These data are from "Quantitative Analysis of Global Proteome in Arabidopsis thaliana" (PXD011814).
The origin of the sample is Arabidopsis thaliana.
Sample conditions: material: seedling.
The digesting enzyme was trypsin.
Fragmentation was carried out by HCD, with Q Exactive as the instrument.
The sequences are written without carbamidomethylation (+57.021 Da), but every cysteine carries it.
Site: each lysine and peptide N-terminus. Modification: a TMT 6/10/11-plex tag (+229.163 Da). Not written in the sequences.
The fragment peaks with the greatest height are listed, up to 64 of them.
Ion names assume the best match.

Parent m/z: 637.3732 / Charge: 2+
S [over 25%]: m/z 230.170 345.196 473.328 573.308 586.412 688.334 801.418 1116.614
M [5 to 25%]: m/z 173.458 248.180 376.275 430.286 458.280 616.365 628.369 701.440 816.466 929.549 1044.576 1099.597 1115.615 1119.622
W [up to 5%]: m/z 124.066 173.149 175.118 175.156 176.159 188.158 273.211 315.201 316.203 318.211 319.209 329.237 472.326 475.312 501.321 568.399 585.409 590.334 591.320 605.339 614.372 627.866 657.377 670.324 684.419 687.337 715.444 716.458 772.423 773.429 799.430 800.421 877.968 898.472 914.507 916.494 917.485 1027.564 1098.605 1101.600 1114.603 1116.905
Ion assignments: 230.17 [whole tag]; 345.20 [b1]; 376.28 [y1]; 430.29 [a2]; 458.28 [b2]; 473.33 [y2]; 568.40 [y3-H2O]; 573.31 [b3]; 586.41 [y3]; 628.37 [precursor-H2O(2+)]; 670.32 [b4-H2O]; 684.42 [y4-NH3]; 688.33 [b4]; 701.44 [y4]; 773.43 [a5]; 801.42 [b5]; 816.47 [y5]; 898.47 [b6]; 929.55 [y6]
Best hit: DIDDLPK (almost certain)
Elemental formula: C51[13C]8H98N10[15N]2O18
Calculated mass: 1272.7331 Da
Matched intensity: 68%
Protein's organism: Arabidopsis thaliana
Precursor neutral mass: 1272.732 Da